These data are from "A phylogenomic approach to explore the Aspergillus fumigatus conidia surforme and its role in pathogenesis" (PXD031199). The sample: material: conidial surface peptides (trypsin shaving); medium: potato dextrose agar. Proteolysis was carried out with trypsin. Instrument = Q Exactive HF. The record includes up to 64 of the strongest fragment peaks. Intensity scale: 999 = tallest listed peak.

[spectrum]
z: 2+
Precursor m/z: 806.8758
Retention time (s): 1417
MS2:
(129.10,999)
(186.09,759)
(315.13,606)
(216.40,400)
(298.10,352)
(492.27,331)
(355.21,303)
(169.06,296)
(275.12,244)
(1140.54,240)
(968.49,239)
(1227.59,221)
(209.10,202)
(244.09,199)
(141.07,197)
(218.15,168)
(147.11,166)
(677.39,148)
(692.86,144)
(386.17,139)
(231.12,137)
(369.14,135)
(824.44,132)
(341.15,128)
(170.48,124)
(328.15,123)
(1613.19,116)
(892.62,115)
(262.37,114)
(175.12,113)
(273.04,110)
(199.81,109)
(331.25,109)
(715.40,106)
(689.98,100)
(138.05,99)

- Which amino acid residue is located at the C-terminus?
  Lysine (K)

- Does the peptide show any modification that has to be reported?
  None to report.

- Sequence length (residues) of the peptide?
  The peptide has 16 residues.

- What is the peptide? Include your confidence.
  1. ANEASGDGSFGKHHAK [secure]

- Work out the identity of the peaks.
  129.10: y1-H2O+
186.09: b2+
315.13: b3+
298.10: b3-NH3+
492.27: y4+
355.21: y3+
169.06: b2-NH3+
275.12: int HH
1140.54: y11+
968.49: y9+
1227.59: y12+
209.10: int HA
244.09: int NE
218.15: y2+
147.11: y1+
677.39: y6+
386.17: b4+
369.14: b4-NH3+
824.44: y7+

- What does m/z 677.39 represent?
  The ion at m/z 677.39 is y6+, corresponding to the last 6 residues (GKHHAK), charge 1+.

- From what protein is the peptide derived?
  UTP--glucose-1-phosphate uridylyltransferase (ALT_2872, A0AAN4PFW3, Aspergillus lentulus), residues 14 to 29; the same sequence is also encoded elsewhere (other genes: 1).

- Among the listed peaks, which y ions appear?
  y1, y2, y3, y4, y6, y7, y9, y11 and y12.

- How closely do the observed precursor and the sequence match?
  Referenced to the computed m/z of 806.8768, the error is -1.2 ppm.